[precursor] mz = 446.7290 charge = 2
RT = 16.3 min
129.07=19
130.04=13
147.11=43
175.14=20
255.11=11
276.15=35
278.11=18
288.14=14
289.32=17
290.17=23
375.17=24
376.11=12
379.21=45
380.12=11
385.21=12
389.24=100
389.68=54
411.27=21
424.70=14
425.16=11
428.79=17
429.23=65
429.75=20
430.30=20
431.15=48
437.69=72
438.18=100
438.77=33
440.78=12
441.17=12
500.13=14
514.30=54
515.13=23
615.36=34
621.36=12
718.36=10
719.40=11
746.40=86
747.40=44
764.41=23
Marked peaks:
y1-18	129.07
y1	147.11
b2-17	255.11
y2	278.11
y3	379.21
y3 isotope	380.12
b3	385.21
y6^2	389.24
p-18^2	437.69
b4	514.30
b4 isotope	515.13
b5	615.36
y5	621.36
a6	718.36
b6	746.40
b6 isotope	747.40
Best hit: DRLETMK [65%]; or DRIETMK [35%]
The I/L forms fit the peaks equally well.
Neutral mass: 891.443 Da

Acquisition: The sample material stems from Prymnesium parvum. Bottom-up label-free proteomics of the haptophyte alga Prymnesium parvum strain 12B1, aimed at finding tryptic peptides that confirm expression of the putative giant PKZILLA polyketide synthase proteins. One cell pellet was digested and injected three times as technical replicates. Conditions of this sample: strain: 12B1; material: lyophilized cell pellet; extract: tryptic peptides (urea/SDS lysate). Digestion of the proteins employed trypsin. Instrument = Orbitrap Fusion; fragmentation = CID. Fragment m/z values are accurate only to about 0.5.